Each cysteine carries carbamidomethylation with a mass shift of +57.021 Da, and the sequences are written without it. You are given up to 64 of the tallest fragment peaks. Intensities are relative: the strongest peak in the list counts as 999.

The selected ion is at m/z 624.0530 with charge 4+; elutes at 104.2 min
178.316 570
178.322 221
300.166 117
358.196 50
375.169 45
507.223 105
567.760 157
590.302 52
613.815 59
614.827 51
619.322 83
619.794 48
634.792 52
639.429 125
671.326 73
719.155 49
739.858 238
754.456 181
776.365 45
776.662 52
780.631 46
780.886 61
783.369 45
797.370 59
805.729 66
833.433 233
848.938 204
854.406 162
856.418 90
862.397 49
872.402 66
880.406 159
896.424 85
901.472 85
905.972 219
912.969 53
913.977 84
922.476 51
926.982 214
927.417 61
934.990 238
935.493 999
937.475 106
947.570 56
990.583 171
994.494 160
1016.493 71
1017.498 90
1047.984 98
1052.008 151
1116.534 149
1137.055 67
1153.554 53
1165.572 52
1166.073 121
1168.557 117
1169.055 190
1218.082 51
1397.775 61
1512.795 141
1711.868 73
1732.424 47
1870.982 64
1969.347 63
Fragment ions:
mz,ion
901.472,z8
1016.493,z9
1153.554,z10
634.792,z11++
856.418,z15++
912.969,z16++
994.494,z17++
1052.008,z18++
1137.055,z20++
1165.572,z21++
375.169,b4
507.223,c5
783.369,c7
854.406,c8
613.815,c11++
671.326,c12++
739.858,c13++
797.370,c14++
927.417,c16++
1047.984,c18++
1168.557,c21++
1017.498,z9+H
619.794,parent-NH3++++
1166.073,z21++ isotope
1169.055,c21++ isotope
Peptide: M(ox)GAVDYIAKPFDHDEMLQAVAR [99%]
PTMs: oxidation on M1 | Theoretical neutral mass: 2492.1828 Da | Error: +0.0 ppm

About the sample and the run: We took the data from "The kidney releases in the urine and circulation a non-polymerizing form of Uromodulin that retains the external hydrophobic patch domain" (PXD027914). For digestion, trypsin was used. Precursor fragmentation: EThcD.